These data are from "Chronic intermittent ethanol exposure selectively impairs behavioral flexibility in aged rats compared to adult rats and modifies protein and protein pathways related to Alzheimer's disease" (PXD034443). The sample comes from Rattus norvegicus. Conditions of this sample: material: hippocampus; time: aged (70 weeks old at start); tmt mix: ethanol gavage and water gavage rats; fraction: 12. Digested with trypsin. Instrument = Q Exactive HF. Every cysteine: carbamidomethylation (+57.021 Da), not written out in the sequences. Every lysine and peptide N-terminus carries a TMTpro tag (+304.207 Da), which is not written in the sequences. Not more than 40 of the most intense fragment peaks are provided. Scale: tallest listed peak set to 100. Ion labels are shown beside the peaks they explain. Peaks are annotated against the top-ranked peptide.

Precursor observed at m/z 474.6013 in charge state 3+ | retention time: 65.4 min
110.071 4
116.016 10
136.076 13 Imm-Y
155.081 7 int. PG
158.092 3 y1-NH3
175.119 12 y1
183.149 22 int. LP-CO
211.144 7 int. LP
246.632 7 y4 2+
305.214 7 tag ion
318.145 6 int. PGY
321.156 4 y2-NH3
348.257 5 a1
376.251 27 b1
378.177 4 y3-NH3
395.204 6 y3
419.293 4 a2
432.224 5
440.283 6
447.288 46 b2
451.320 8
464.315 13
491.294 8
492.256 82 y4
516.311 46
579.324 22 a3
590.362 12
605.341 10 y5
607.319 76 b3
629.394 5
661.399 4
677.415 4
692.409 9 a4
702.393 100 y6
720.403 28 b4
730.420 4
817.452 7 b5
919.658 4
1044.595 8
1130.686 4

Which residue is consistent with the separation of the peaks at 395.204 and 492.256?
The gap comes to 97.052. The residue that fits is proline (P), residue mass 97.053.

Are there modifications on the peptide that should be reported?
None.

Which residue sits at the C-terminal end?
R (arginine).

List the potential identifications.
AACLPLPGYR, 0.99

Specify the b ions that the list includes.
b1, b2, b3, b4 and b5.

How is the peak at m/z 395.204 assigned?
It is y3 at m/z 395.204: the last 3 residues (GYR), charge 1+.

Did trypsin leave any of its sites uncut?
No missed sites.